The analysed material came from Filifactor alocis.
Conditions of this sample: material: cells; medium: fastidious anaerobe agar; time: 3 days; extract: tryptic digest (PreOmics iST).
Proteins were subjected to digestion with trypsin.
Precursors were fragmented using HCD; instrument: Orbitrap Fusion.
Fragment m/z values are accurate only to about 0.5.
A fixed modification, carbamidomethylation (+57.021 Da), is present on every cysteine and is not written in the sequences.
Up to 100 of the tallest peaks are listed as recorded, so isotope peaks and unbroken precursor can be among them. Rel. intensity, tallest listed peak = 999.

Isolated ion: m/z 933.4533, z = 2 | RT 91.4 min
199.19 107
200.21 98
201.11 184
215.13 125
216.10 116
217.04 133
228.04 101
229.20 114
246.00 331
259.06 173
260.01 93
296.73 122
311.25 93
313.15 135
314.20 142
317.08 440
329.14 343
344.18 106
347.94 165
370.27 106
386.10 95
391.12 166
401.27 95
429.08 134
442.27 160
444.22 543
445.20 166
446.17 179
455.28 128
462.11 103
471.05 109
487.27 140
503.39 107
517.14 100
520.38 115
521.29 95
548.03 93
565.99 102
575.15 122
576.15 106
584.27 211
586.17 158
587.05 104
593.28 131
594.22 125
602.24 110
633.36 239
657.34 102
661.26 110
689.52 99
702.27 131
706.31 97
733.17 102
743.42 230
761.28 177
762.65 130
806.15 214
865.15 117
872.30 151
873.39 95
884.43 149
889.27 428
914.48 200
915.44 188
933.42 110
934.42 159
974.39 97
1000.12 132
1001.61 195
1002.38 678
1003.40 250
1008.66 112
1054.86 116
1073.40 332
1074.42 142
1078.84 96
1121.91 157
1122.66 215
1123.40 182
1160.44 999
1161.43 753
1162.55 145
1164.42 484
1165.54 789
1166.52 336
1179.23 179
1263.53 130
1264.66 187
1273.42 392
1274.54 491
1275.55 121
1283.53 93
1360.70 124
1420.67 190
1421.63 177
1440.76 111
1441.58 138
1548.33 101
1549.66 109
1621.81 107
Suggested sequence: MNAEFISAIQQLEDEK, 99%
Mods: none
Formula: C80H128N20O29S
Precursor error: +2.3 ppm
Cleavages seen: 10 of 15
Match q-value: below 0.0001
Protein: Transcription termination/antitermination protein NusA (nusA, D6GRW9)
Location: 1-16
Protein's organism: Filifactor alocis
Residues whose order the peaks leave open: M1-N2, Q11-E13, D14-K16
Marked peaks:
- y10, 1160.44
- y10 isotope, 1161.43
- y8, 1002.38
- b3, 317.08
- y7, 889.27
- y11, 1273.42
- y9, 1073.40
- b2, 246.00
- y8 isotope, 1003.40
- y12, 1420.67
- b4, 446.17
- y6, 761.28
- y12 isotope, 1421.63
- y2-NH3, 259.06
- y3, 391.12
- y7-NH3, 872.30
- y9 isotope, 1074.42
- b4-NH3, 429.08
- b5-H2O, 575.15
- y13, 1549.66
- b2-H2O, 228.04
- b6, 706.31
- y7-NH3 isotope, 873.39